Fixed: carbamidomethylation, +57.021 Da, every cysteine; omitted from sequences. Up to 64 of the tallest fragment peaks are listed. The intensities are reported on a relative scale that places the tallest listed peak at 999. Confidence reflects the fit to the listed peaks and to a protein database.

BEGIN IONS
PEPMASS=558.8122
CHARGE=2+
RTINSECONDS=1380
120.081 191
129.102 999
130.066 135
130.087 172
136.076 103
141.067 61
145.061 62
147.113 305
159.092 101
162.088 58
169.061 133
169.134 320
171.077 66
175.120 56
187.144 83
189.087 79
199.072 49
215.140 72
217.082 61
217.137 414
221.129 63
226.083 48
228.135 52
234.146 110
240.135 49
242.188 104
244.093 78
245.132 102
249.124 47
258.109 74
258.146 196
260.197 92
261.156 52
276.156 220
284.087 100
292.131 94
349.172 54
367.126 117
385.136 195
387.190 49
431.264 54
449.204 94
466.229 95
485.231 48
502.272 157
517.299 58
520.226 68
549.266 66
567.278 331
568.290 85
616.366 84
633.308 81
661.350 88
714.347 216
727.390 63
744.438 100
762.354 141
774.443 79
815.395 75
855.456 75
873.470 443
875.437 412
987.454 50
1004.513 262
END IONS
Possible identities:
- LKLEIDEEK (98%)
Calculated mass: 1115.6074 Da
Share of listed intensity explained: 35%
Bond coverage: 7 of 8
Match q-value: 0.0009
Observed mass: 1115.610 Da
Peak labels: 147.113 = y1 | 276.156 = y2 | 520.226 = y4 | 633.308 = y5 | 762.354 = y6 | 875.437 = y7 | 502.272 = y8++ | 242.188 = b2 | 129.102 = y1-H2O | 130.087 = y1-NH3 | 258.146 = y2-H2O | 387.190 = y3-H2O | 234.146 = b4-NH3++

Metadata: Experimental condition: organism: Plasmodium falciparum; strain: NF54; extract: streptavidin pull-down of biotinylated proteins; method: nanoLC-MS/MS Orbitrap Exploris 480 DDA positive mode. Proteolytic enzyme: trypsin. Fragmentation was done with HCD.